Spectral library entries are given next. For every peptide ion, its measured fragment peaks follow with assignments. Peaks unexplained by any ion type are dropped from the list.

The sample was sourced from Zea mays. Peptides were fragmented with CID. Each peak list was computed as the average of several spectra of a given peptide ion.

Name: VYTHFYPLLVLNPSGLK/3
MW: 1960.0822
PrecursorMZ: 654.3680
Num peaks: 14
454.711 14 b7 2+
501.295 53 y5
567.792 7 b9 2+
615.336 68 y6
617.336 11 b10 2+
620.315 11 a5
648.303 22 b5
728.420 100 y7
811.366 62 b6
827.488 71 y8
940.571 40 y9
1021.504 52 b8
1134.587 22 b9
1233.651 8 b10
Posterior probability: 0.99

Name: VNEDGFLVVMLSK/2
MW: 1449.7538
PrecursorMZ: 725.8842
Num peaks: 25
214.115 15 b2
234.139 14 y2
343.155 15 b3
347.221 20 y3
441.156 14 b4-NH3
458.180 20 b4
478.260 52 y4
498.173 19 b5-NH3
577.328 78 y5
634.272 11 a6
645.245 15 b6-NH3
662.268 15 b6
676.342 21 y12 2+
676.397 90 y6
716.869 15 precursor-H2O 2+
717.366 19 precursor-NH3 2+
758.324 21 b7-NH3
775.346 23 b7
789.478 100 y7
857.391 16 b8-NH3
874.423 18 b8
936.546 33 y8
993.566 73 y9
1108.594 67 y10
1237.635 44 y11
Posterior probability: 0.99